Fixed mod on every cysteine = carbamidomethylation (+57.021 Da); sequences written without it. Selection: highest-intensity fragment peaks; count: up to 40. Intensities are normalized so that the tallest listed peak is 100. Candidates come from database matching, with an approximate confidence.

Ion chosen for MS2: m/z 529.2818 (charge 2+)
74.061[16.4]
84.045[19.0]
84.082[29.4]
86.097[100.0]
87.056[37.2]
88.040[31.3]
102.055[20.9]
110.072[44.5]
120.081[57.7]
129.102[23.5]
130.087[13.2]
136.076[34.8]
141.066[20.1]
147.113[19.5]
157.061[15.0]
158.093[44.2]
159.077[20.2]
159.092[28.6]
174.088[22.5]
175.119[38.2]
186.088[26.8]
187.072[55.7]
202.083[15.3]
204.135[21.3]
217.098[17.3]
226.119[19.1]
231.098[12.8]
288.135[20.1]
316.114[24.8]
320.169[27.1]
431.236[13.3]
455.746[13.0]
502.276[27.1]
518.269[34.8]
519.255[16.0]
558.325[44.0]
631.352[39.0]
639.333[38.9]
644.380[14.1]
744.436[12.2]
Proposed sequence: FSALHQAQR
Estimated confidence: 98%
Could also be: -
Theoretical neutral mass: 1056.5465 Da | Share of listed intensity explained: 40% | Cleavages seen: 4 of 8 | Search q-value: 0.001 | Precursor neutral mass: 1056.549 Da | Order not fixed by the main ion series: S2-L4, Q6-Q8
Marked peaks: 175.12 = y1+, 502.28 = y4+, 639.33 = y5+, 320.17 = y5++, 455.75 = y8++, 158.09 = y1-NH3+, 217.10 = b2-H2O+, 288.14 = b3-H2O+, 84.05 = immonium Q-NH3, 86.10 = immonium L/I, 110.07 = immonium H, 120.08 = immonium F

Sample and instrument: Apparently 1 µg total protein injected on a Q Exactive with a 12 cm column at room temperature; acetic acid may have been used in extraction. Peptides were generated by digestion with trypsin. Ions fragmented via HCD.